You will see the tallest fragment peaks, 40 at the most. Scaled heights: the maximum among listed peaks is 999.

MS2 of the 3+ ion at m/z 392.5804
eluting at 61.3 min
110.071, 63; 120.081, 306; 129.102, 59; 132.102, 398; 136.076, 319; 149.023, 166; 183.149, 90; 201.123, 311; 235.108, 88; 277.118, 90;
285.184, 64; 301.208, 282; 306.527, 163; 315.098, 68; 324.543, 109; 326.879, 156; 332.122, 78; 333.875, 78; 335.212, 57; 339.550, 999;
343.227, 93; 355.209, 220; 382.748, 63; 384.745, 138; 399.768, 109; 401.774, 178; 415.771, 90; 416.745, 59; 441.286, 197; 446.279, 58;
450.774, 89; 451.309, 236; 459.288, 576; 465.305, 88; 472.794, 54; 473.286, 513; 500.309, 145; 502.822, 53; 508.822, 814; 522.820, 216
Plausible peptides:
#1 DLRRKLYVL | 90%
Modifications: none
Bonds covered: 3 of 8
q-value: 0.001
Species: Homo sapiens
Neutral mass: 1174.719 Da
Annotation:
y1: 132.102
Imm-Y: 136.076
a2: 201.123
b5++: 335.212
b6-H2O++: 382.748
b7++: 473.286
b8++: 522.820

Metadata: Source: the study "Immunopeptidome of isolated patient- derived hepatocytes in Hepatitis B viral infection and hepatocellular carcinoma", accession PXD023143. The sample was prepared from Homo sapiens. No protease digestion was performed before the peptides were measured. How were the spectra acquired? On Orbitrap Fusion Lumos, using HCD.